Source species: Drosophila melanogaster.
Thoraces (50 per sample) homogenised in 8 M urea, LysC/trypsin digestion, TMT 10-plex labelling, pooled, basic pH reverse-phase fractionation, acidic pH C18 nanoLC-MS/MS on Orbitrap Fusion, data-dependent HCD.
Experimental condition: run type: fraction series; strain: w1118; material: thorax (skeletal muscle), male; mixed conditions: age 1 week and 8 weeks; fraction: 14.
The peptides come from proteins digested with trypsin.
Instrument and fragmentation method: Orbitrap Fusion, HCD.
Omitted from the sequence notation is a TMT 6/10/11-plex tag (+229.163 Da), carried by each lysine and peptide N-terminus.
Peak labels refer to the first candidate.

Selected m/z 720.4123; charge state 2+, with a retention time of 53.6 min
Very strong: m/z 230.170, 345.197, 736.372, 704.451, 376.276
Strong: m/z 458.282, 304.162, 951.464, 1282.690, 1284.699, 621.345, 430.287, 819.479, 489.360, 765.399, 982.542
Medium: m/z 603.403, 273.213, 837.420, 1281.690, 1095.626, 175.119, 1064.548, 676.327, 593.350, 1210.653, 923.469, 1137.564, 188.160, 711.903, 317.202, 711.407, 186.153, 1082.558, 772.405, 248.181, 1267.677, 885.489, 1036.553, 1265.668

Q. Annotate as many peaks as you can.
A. intact tag = 230.170, a1 = 317.202, b1 = 345.197, y1 = 376.276, a2 = 430.287, b2 = 458.282, y2 = 489.360, a3 = 593.350, y3 = 603.403, b3 = 621.345, y4 = 704.451, prec-H2O++ = 711.407, prec-NH3++ = 711.903, b4 = 736.372, y5 = 819.479, b5 = 837.420, a6 = 923.469, b6 = 951.464, y6 = 982.542, a7 = 1036.553, b7 = 1064.548, y7 = 1095.626

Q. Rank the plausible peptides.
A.
1. DLYDTNLK, probability 0.99